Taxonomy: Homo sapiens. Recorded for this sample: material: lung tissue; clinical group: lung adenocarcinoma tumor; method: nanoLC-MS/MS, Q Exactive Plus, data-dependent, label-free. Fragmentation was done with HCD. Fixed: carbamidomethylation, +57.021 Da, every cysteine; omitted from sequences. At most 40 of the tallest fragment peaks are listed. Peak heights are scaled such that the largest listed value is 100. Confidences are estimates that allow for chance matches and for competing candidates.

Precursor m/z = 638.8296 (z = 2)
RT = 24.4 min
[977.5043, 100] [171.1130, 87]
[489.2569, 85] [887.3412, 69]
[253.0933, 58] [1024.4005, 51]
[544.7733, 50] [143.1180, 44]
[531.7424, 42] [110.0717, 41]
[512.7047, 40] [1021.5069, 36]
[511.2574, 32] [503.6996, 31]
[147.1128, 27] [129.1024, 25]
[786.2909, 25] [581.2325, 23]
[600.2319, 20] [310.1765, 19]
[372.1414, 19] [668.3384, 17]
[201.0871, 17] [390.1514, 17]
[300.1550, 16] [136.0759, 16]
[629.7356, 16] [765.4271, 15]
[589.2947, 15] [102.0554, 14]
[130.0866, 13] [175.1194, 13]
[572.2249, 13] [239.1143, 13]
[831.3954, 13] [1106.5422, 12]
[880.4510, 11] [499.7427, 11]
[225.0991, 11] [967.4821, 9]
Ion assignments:
| m/z | ion |
|---|---|
| 102.0554 | immonium E |
| 129.1024 | y1-H2O |
| 130.0866 | y1-NH3 |
| 136.0759 | immonium Y |
| 143.1180 | a2 |
| 147.1128 | y1 |
| 171.1130 | b2 |
| 201.0871 | int AE |
| 300.1550 | b3 |
| 310.1765 | y2 |
| 489.2569 | y8^2 |
| 544.7733 | y9-H2O^2 |
| 589.2947 | y10^2 |
| 668.3384 | int PDNKNV |
| 765.4271 | y6 |
| 880.4510 | y7 |
| 967.4821 | b9 |
| 977.5043 | y8 |
| 1106.5422 | y9 |
Proposed sequence: VAEPDNKNVYK
ID confidence: 99%
Mods: none; Elemental formula: C56H89N15O19; Calculated mass: 1275.6459 Da; Precursor mass error: -1.0 ppm; Share of listed intensity explained: 50%; Protein: Dolichyl-diphosphooligosaccharide--protein glycosyltransferase subunit 2 (RPN2, P04844); Protein positions: 450-460; Taxon: Homo sapiens; Precursor neutral mass: 1275.645 Da; Order not shown by the fragments: N6-V9